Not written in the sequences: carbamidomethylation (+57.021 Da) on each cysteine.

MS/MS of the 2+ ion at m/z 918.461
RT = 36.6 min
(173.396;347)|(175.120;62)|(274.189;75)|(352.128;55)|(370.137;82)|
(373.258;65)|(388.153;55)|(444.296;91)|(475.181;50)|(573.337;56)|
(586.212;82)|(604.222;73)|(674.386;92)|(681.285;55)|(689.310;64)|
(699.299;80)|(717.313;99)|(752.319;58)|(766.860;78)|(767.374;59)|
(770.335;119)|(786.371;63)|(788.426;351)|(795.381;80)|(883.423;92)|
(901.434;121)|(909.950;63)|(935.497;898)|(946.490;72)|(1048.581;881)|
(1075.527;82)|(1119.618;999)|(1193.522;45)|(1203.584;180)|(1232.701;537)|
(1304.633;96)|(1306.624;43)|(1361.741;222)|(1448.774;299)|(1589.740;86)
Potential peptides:
  GGGSESELALFNTEAVVR (0.99)
Modified residues: none
Calculated monoisotopic mass: 1834.9061 Da
Intensity explained: 80%
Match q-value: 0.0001
Measured neutral mass: 1834.907 Da
Order not shown by the fragments: G1-E5
Peak labels:
(173.396;347) (unassigned)|(175.120;62) (y1)|(274.189;75) (y2)|(352.128;55) (unassigned)|(370.137;82) (b5-H2O)|
(373.258;65) (y3)|(388.153;55) (b5)|(444.296;91) (y4)|(475.181;50) (b6)|(573.337;56) (y5)|
(586.212;82) (b7-H2O)|(604.222;73) (b7)|(674.386;92) (y6)|(681.285;55) (unassigned)|(689.310;64) (a8)|
(699.299;80) (b8-H2O)|(717.313;99) (b8)|(752.319;58) (unassigned)|(766.860;78) (unassigned)|(767.374;59) (unassigned)|
(770.335;119) (b9-H2O)|(786.371;63) (unassigned)|(788.426;351) (y7)|(795.381;80) (unassigned)|(883.423;92) (b10-H2O)|
(901.434;121) (b10)|(909.950;63) (p-NH3²⁺)|(935.497;898) (y8)|(946.490;72) (unassigned)|(1048.581;881) (y9)|
(1075.527;82) (unassigned)|(1119.618;999) (y10)|(1193.522;45) (unassigned)|(1203.584;180) (unassigned)|(1232.701;537) (y11)|
(1304.633;96) (unassigned)|(1306.624;43) (unassigned)|(1361.741;222) (y12)|(1448.774;299) (y13)|(1589.740;86) (unassigned)

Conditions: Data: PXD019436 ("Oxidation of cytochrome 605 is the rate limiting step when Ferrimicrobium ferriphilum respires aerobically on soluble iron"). Organism of origin: Ferrimicrobium acidiphilum DSM 19497. Digestion: trypsin. Fragmentation by HCD; spectra measured on Orbitrap Fusion.